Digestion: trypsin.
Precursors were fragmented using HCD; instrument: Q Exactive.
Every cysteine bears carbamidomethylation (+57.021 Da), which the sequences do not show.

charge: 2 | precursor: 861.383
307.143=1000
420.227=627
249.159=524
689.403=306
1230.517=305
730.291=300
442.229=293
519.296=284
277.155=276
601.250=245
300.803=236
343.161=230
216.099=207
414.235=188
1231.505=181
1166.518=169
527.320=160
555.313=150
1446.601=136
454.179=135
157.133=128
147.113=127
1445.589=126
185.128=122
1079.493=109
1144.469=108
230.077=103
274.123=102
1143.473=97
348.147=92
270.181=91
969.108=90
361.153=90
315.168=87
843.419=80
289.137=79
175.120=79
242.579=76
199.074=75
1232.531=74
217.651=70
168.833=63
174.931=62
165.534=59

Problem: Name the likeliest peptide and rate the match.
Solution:
- IYSQSGENIEFM(ox)CK (prob. 0.99)

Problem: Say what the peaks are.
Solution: 147.113: y1, 307.143: y2, 454.179: y3, 601.250: y4, 730.291: y5, 1143.473: y9, 1230.517: y10, 277.155: b2, 1166.518: y10-CH4SO, 249.159: a2, 1144.469: y9 isotope

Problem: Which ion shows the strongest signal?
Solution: Peak at m/z 307.143, assigned y2: the last 2 residues (CK), charge 1+.

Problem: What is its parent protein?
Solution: Complement factor H (Cfh, Q91YB6), residues 1196 to 1209; it is shared, with other genes numbering 2.

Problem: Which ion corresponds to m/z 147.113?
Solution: For m/z 147.113, the assignment is y1: the last residue (K), charge 1+.